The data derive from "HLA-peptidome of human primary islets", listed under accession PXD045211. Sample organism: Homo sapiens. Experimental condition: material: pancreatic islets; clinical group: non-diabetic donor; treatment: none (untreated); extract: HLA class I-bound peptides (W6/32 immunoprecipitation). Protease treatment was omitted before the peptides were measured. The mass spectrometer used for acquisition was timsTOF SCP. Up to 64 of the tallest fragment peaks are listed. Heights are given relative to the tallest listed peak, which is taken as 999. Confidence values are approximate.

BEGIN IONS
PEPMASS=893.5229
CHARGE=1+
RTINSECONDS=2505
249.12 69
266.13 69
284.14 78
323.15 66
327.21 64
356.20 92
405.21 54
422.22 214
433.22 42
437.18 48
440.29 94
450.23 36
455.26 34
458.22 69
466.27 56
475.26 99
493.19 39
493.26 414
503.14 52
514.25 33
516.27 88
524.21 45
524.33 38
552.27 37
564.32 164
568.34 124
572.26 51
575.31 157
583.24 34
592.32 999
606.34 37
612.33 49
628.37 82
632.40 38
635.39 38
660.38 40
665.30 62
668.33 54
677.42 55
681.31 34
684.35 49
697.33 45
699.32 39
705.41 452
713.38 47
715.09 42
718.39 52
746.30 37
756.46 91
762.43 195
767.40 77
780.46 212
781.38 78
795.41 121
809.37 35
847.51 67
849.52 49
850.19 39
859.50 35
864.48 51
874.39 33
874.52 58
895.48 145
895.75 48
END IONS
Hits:
  HQGVAVLGI (confidence 0.99)
PTMs: none | Elemental formula: C40H68N12O11 | Mass error: +2.9 ppm | Share of listed intensity explained: 49% | Backbone bonds with an ion: 8 of 8 | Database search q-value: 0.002 | Protein match: 26S proteasome non-ATPase regulatory subunit 2 (PSMD2, Q13200) | Position in protein: 649-657 | Protein's organism: Homo sapiens | Observed mass: 892.516 Da
Peak labels: [(592.32, "b(6)"), (705.41, "b(7)"), (493.26, "b(5)"), (422.22, "b(4)"), (762.43, "b(8)"), (575.31, "b(6)-NH3"), (475.26, "b(5)-H2O"), (356.20, "int(QGVA)"), (756.46, "y(8)"), (266.13, "b(2)"), (323.15, "b(3)"), (327.21, "int(GVAV)"), (677.42, "a(7)")]